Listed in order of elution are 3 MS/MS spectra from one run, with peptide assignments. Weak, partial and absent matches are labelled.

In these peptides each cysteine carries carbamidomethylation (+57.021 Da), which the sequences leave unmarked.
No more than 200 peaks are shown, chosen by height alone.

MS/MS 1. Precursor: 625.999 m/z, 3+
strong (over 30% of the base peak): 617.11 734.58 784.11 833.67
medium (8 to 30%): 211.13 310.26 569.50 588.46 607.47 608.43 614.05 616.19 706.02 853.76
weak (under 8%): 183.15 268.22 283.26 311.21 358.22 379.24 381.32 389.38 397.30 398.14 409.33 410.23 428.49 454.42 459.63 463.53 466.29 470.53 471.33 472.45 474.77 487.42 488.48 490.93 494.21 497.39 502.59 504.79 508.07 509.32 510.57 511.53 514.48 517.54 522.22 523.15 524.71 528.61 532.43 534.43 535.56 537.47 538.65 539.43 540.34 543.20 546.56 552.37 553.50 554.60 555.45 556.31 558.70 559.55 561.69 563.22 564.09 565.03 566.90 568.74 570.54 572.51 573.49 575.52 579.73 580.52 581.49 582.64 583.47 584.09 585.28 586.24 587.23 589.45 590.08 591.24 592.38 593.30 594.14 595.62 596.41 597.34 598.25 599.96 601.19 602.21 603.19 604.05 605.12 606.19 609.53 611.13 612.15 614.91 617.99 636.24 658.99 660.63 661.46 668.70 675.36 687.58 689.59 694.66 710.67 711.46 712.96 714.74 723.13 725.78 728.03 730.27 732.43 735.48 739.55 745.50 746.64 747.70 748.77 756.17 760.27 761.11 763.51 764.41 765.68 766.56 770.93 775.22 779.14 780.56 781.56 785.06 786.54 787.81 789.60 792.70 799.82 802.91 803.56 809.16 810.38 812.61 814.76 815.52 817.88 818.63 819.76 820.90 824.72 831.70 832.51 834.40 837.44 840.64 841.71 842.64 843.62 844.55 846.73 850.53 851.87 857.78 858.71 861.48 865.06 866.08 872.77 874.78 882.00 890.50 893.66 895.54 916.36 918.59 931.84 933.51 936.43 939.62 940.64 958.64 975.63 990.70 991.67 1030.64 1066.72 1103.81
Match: (+26.02)-IAVVGYGSQGHAHAQNLK
Confidence in the match: likely, 80%
Also possible: anything else (unlikely, 20%)
Ion assignments: 734.58 is y14++; 833.67 is y16++; 784.11 is y15++; 706.02 is y13++; 310.26 is b3; 211.13 is b2; 466.29 is b5; 409.33 is b4

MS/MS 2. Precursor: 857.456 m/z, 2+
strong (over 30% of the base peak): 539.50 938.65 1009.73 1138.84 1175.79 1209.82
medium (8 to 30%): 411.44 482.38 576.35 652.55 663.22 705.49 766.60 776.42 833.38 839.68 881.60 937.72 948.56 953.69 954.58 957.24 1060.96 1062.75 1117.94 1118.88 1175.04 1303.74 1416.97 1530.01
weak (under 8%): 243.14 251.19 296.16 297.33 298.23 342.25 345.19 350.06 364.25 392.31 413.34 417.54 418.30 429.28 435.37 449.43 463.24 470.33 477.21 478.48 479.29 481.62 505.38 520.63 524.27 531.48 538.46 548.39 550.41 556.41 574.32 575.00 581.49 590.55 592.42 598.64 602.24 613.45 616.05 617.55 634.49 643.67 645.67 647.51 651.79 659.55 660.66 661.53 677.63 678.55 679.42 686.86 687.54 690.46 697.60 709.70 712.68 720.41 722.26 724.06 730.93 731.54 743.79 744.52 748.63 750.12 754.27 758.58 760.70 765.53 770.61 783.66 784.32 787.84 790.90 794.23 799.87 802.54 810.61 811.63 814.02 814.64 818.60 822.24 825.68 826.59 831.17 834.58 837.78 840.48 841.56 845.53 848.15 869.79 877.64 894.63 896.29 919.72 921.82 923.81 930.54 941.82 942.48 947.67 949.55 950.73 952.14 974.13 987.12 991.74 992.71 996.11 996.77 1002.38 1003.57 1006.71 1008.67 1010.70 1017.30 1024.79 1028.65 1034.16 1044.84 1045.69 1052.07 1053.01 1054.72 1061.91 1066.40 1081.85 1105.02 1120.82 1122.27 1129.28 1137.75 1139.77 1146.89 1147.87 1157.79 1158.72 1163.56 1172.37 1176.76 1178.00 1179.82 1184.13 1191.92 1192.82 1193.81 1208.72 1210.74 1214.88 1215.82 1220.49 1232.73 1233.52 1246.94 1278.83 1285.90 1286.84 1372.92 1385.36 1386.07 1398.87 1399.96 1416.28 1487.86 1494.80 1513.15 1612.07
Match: LLDYAEAGDNIGALLR(+10.01)
Confidence in the match: confident, 99%
Mods: a heavy SILAC label on R16 | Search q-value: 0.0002 | Organism: Staphylococcus aureus
Ion assignments: 938.65 is y9; 1009.73 is y10; 1138.84 is y11; 539.50 is y5; 1209.82 is y12; 1175.79 is b11; 776.42 is b7; 881.60 is y8; 766.60 is y7; 705.49 is b6; 1303.74 is b13; 652.55 is y6; 1416.97 is b14; 1062.75 is b10; 576.35 is b5; 833.38 is b8; 1530.01 is b15; 482.38 is y4; 411.44 is y3; 948.56 is b9; 758.58 is b7-H2O; 1487.86 is y14; 1158.72 is b11-NH3; 1372.92 is y13; 949.55 is b9 iso1; 834.58 is b8 iso1; 1232.73 is b12; 687.54 is b6-H2O; 1398.87 is b14-H2O; 1120.82 is y11-H2O; 548.39 is a5; 342.25 is b3; 1010.70 is y10 iso1; 505.38 is b4; 1176.76 is b11 iso1; 992.71 is y10-NH3; 991.74 is y10-H2O; 1139.77 is y11 iso1; 1399.96 is b14-H2O iso1; 1210.74 is y12 iso1

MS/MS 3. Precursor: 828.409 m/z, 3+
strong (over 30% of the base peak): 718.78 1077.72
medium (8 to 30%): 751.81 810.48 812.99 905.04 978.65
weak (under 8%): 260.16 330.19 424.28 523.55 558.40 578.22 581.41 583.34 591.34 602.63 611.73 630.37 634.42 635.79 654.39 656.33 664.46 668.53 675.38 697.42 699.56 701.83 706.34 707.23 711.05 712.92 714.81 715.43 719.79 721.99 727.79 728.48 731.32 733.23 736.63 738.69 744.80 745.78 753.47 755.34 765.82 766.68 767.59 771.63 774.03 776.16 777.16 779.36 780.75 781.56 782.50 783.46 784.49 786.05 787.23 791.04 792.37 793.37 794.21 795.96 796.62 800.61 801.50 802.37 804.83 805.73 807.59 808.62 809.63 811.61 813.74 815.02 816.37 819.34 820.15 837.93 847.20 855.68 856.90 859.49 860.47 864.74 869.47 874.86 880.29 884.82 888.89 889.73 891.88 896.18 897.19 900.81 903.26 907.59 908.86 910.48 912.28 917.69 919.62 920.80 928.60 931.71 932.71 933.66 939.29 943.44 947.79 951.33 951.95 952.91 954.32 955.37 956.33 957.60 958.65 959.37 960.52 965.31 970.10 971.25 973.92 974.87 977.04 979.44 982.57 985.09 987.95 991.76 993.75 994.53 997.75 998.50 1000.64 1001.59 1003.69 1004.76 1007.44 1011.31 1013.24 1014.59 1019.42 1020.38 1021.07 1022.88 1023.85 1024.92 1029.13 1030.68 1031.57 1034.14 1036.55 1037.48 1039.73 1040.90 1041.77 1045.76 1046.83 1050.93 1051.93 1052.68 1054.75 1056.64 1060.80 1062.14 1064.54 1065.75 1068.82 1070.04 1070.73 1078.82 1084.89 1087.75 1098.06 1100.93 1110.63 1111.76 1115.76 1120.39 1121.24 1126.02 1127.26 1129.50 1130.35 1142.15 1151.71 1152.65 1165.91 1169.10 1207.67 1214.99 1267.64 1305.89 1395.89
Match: N(+0.98)DVPTFAICHGPQILIDTDDLK
Confidence in the match: probable, 95%
Mods: deamidation on N1 | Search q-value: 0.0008 | Organism: Staphylococcus aureus
Ion assignments: 1077.72 is y19++; 718.78 is y19+++; 905.04 is y16++; 751.81 is y20+++; 812.99 is y14++; 978.65 is y17++; 1029.13 is y18++; 819.34 is y7; 869.47 is y15++; 1127.26 is y20++; 591.34 is y5; 859.49 is b8; 664.46 is y12++; 706.34 is y6; 707.23 is y6 iso1; 820.15 is y7 iso1

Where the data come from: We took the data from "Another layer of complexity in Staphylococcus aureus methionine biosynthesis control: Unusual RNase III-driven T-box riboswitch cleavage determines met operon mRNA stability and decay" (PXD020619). The material is from Staphylococcus aureus subsp. aureus str. Newman. Proteins were subjected to digestion with trypsin. Frag. method: CID. Expect fragment mass errors of up to 0.5 m/z.